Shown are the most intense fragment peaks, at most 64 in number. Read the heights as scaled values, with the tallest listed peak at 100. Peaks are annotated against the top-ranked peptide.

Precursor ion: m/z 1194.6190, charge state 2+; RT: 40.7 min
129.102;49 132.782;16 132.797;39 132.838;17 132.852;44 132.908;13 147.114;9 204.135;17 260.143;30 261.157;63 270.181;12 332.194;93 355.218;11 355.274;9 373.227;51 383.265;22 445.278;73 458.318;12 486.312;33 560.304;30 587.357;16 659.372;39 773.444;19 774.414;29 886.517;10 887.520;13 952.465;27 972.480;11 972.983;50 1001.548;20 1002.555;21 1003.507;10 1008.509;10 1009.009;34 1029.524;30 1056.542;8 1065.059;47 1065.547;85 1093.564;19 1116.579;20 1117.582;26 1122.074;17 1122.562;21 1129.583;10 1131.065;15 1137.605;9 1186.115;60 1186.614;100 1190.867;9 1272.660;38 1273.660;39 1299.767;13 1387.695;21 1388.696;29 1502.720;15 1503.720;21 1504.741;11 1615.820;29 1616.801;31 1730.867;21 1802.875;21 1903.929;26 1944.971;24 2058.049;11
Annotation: y1-H2O 129.102; y1 147.114; y2 204.135; b2 260.143; y3 261.157; y4 332.194; b3-H2O 355.218; int. KLI 355.274; b3 373.227; y5 445.278; a4 458.318; b4 486.312; y6 560.304; b5 587.357; y7 659.372; b6 773.444; y8 774.414; b7 886.517; b16²⁺ 972.480; b8 1001.548; b8 13C 1002.555; y18²⁺ 1008.509; y19-NH3²⁺ 1056.542; y19²⁺ 1065.059; b9 1116.579; b9 13C 1117.582; prec-NH3²⁺ 1186.115; prec-NH3²⁺ 13C 1186.614; y12 1272.660; y12 13C 1273.660; y13 1387.695; y13 13C 1388.696; y14 1502.720; y14 13C 1503.720; y15 1615.820
Peptide call: MKLITWLDDLRNDDVDIAGGK
How sure: 99%
Elemental formula: C104H170N28O34S; Monoisotopic mass: 2387.2155 Da; Bonds covered: 16 of 20; Protein: Phosphoenolpyruvate synthase (ppsA, Q6LY97); Residues: 1-21; Precursor neutral mass: 2387.223 Da

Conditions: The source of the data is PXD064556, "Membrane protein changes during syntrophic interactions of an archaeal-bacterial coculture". The study covers Nitratidesulfovibrio vulgaris str. Hildenborough and Methanococcus maripaludis S2. Experimental condition: treatment: monoculture; material: whole cells; medium: CCMA medium, anaerobic, 37 °C; time: stationary phase. The peptides come from proteins digested with trypsin. The mass spectrometer used was Orbitrap Exploris 480, with HCD as the fragmentation method.